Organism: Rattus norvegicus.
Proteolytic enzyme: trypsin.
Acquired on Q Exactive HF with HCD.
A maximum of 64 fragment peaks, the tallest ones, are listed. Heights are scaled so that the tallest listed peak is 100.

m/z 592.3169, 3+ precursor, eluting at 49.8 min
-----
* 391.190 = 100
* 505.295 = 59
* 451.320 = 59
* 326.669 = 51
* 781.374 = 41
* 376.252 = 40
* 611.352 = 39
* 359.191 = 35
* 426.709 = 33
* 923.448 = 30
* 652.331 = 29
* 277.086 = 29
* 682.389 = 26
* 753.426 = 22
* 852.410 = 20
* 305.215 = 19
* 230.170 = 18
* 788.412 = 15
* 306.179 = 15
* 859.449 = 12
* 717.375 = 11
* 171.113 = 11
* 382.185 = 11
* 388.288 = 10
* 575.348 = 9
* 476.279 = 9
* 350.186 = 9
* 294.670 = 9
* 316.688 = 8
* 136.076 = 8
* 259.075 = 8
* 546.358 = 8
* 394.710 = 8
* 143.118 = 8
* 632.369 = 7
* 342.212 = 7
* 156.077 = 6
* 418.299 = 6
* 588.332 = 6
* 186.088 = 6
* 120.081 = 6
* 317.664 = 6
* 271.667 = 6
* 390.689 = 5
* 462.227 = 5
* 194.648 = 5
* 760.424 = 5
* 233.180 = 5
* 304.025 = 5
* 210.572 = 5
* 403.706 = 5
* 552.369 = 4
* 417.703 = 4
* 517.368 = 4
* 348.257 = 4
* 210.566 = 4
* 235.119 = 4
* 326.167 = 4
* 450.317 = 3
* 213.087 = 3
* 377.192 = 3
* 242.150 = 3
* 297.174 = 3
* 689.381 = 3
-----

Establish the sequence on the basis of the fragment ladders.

The 3+ precursor ion, m/z 592.3169, has neutral mass 1773.929 Da.

We read the y series from the C-terminus, starting from water plus a proton (19.018):
y1 451.320: +432.302 = K(+304.21)
y2 611.352: +160.032 = C(+57.02)
y3 682.389: +71.037 = A
y4 753.426: +71.037 = A
How far from the last y ion to MH+? 1021.51 = an open gap

Start at 1.007 (a proton) and follow the b series from the N-terminus:
b1 376.252: +375.245 = A with the terminal +304.21
b2 505.295: +129.043 = E
b3 652.331: +147.036 = M(+15.99)
b4 781.374: +129.043 = E
b5 852.410: +71.036 = A
b6 923.448: +71.038 = A

Between the cleavages of b 923.448 and y 753.426, by the precursor mass: 99.07 = V

The matched sequence, (tmtpro)-AEM(ox)EAAVAAC(cam)K(tmtpro), has a theoretical mass of 1773.925 Da.

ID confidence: firm
Assignments: 505.295 b2, 451.320 y1, 781.374 b4, 376.252 b1, 611.352 y2, 923.448 b6, 652.331 b3, 277.086 internal-EM(ox), 682.389 y3, 753.426 y4, 852.410 b5, 305.215 intact tag, 788.412 b5-CH4SO, 306.179 y2(2+), 859.449 b6-CH4SO, 717.375 b4-CH4SO, 171.113 internal-AV, 259.075 internal-EM(ox)-H2O, 143.118 internal-AV-CO, 588.332 b3-CH4SO, 348.257 a1, 242.150 internal-AAV